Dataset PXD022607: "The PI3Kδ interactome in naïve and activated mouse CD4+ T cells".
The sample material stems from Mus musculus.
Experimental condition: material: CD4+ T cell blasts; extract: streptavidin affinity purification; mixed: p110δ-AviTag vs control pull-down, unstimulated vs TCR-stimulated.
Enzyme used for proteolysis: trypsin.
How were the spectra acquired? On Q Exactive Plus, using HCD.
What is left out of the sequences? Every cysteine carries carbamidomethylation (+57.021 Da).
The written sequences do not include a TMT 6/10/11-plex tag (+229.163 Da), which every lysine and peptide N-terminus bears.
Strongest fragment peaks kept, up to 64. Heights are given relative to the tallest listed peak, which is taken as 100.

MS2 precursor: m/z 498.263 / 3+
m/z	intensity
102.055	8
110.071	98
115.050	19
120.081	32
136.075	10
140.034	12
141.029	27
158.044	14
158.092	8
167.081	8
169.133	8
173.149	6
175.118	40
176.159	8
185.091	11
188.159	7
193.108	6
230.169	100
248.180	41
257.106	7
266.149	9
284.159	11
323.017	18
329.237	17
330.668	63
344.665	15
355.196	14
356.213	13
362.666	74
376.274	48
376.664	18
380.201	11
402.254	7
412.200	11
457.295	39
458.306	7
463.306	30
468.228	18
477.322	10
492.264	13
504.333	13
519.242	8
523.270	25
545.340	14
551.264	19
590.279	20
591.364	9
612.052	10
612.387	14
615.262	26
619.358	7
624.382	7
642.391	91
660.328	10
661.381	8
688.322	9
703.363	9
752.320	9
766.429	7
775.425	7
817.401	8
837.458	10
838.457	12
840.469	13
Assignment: SEM[Oxidation]HVPSVALR and a sodium ion in place of a proton (+21.982 Da), position not fixed by the fragments (confidence 90%)
Measured neutral mass: 1491.767 Da
Fragment matches:
  110.07 H immonium
  158.09 y1-17
  175.12 y1
  230.17 cleaved tag
  266.15 internal VPS-18
  284.16 internal VPS
  355.20 internal PSVA
  376.66 b4^2
  458.31 y4
  468.23 b2
  492.26 prec-18^3
  545.34 y5
  551.26 b3-64
  615.26 b3
  624.38 y6-18
  642.39 y6
  688.32 b4-64
  752.32 b4